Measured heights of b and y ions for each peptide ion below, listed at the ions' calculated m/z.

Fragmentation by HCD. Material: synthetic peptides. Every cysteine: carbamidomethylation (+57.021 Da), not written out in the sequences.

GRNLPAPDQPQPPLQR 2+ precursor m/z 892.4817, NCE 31
peak_mz=821.426; ab=100; ann=b8+
peak_mz=963.537; ab=72; ann=y8+
peak_mz=1175.617; ab=27; ann=y10+
peak_mz=1343.707; ab=25; ann=y12+
peak_mz=175.119; ab=24; ann=y1+
peak_mz=1174.596; ab=24; ann=b11+
peak_mz=610.367; ab=21; ann=y5+
peak_mz=835.478; ab=17; ann=y7+
peak_mz=949.485; ab=12; ann=b9+
peak_mz=328.173; ab=10; ann=b3+
peak_mz=441.257; ab=10; ann=b4+
peak_mz=609.347; ab=10; ann=b6+
peak_mz=214.130; ab=7; ann=b2+
peak_mz=1609.844; ab=7; ann=b15+
peak_mz=1570.834; ab=6; ann=y14+
peak_mz=672.357; ab=5; ann=y12++
peak_mz=1456.791; ab=5; ann=y13+
peak_mz=588.312; ab=4; ann=y10++
peak_mz=1246.654; ab=4; ann=y11+
peak_mz=475.246; ab=3; ann=b9++
peak_mz=513.314; ab=3; ann=y4+
peak_mz=303.178; ab=2; ann=y2+
peak_mz=636.328; ab=2; ann=b12++
peak_mz=728.899; ab=2; ann=y13++

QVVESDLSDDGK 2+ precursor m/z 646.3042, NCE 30
peak_mz=1064.474; ab=100; ann=y10+
peak_mz=836.363; ab=83; ann=y8+
peak_mz=965.406; ab=72; ann=y9+
peak_mz=228.134; ab=51; ann=b2+
peak_mz=521.220; ab=47; ann=y5+
peak_mz=319.161; ab=46; ann=y3+
peak_mz=204.134; ab=44; ann=y2+
peak_mz=634.304; ab=29; ann=y6+
peak_mz=749.331; ab=25; ann=y7+
peak_mz=434.188; ab=18; ann=y4+
peak_mz=147.113; ab=15; ann=y1+
peak_mz=327.203; ab=13; ann=b3+
peak_mz=1163.543; ab=8; ann=y11+
peak_mz=532.741; ab=5; ann=y10++
peak_mz=456.245; ab=2; ann=b4+
peak_mz=973.447; ab=2; ann=b9+

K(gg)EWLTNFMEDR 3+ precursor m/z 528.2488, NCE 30
peak_mz=550.229; ab=100; ann=y4+
peak_mz=419.188; ab=89; ann=y3+
peak_mz=697.297; ab=57; ann=y5+
peak_mz=811.340; ab=38; ann=y6+
peak_mz=671.351; ab=33; ann=b4+
peak_mz=558.267; ab=27; ann=b3+
peak_mz=886.442; ab=24; ann=b6+
peak_mz=290.146; ab=22; ann=y2+
peak_mz=175.119; ab=20; ann=y1+
peak_mz=372.188; ab=18; ann=b2+
peak_mz=912.388; ab=14; ann=y7+
peak_mz=772.399; ab=12; ann=b5+
peak_mz=349.152; ab=8; ann=y5++
peak_mz=275.618; ab=7; ann=y4++
peak_mz=517.259; ab=6; ann=b7++
peak_mz=1033.510; ab=6; ann=b7+
peak_mz=386.703; ab=3; ann=b5++

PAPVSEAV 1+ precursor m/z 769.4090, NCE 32
peak_mz=601.319; ab=100; ann=y6+
peak_mz=266.150; ab=43; ann=b3+
peak_mz=365.218; ab=42; ann=b4+
peak_mz=169.097; ab=41; ann=b2+
peak_mz=581.293; ab=21; ann=b6+
peak_mz=652.330; ab=21; ann=b7+
peak_mz=452.250; ab=15; ann=b5+
peak_mz=405.198; ab=13; ann=y4+
peak_mz=189.123; ab=12; ann=y2+
peak_mz=672.356; ab=9; ann=y7+

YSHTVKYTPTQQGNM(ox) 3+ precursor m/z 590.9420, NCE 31
peak_mz=166.053; ab=100; ann=y1+
peak_mz=804.378; ab=40; ann=y14++
peak_mz=653.825; ab=31; ann=b11++
peak_mz=490.745; ab=25; ann=b8++
peak_mz=589.796; ab=19; ann=b10++
peak_mz=980.484; ab=19; ann=b8+
peak_mz=717.854; ab=18; ann=b12++
peak_mz=280.096; ab=17; ann=y2+
peak_mz=746.365; ab=17; ann=b13++
peak_mz=388.162; ab=16; ann=b3+
peak_mz=588.278; ab=16; ann=b5+
peak_mz=803.386; ab=12; ann=b14++
peak_mz=489.209; ab=11; ann=b4+
peak_mz=337.118; ab=8; ann=y3+
peak_mz=1306.643; ab=6; ann=b11+
peak_mz=251.103; ab=5; ann=b2+
peak_mz=539.272; ab=5; ann=b9++
peak_mz=716.373; ab=5; ann=b6+
peak_mz=791.335; ab=5; ann=y7+
peak_mz=879.436; ab=5; ann=b7+
peak_mz=440.222; ab=4; ann=b7++
peak_mz=465.176; ab=3; ann=y4+
peak_mz=1178.584; ab=3; ann=b10+
peak_mz=358.690; ab=2; ann=b6++

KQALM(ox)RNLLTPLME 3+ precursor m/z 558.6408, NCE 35
peak_mz=148.060; ab=100; ann=y1+
peak_mz=593.342; ab=34; ann=b10++
peak_mz=279.101; ab=25; ann=y2+
peak_mz=698.411; ab=23; ann=b12++
peak_mz=542.818; ab=14; ann=b9++
peak_mz=641.869; ab=14; ann=b11++
peak_mz=486.276; ab=6; ann=b8++
peak_mz=1185.677; ab=4; ann=b10+
peak_mz=257.161; ab=2; ann=b2+
peak_mz=328.198; ab=2; ann=b3+
peak_mz=429.734; ab=2; ann=b7++
peak_mz=489.238; ab=2; ann=y4+
peak_mz=1084.630; ab=2; ann=b9+

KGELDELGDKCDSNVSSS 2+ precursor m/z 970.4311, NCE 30
peak_mz=830.878; ab=100; ann=b15++
peak_mz=785.404; ab=79; ann=b7+
peak_mz=781.344; ab=76; ann=b14++
peak_mz=543.277; ab=66; ann=b5+
peak_mz=874.394; ab=52; ann=b16++
peak_mz=957.452; ab=52; ann=b9+
peak_mz=672.320; ab=41; ann=b6+
peak_mz=428.250; ab=31; ann=b4+
peak_mz=315.166; ab=24; ann=b3+
peak_mz=680.806; ab=24; ann=b12++
peak_mz=724.322; ab=24; ann=b13++
peak_mz=917.910; ab=24; ann=b17++
peak_mz=186.124; ab=17; ann=b2+
peak_mz=842.425; ab=17; ann=b8+
peak_mz=1085.547; ab=17; ann=b10+
peak_mz=1155.458; ab=17; ann=y11+
peak_mz=983.410; ab=14; ann=y9+
peak_mz=193.082; ab=10; ann=y2+
peak_mz=280.114; ab=10; ann=y3+
peak_mz=813.352; ab=10; ann=y15++
peak_mz=379.182; ab=7; ann=y4+
peak_mz=623.293; ab=7; ann=b11++
peak_mz=855.315; ab=7; ann=y8+
peak_mz=1268.542; ab=7; ann=y12+
peak_mz=1360.605; ab=7; ann=b12+
peak_mz=580.257; ab=3; ann=y6+
peak_mz=1098.437; ab=3; ann=y10+
peak_mz=1245.578; ab=3; ann=b11+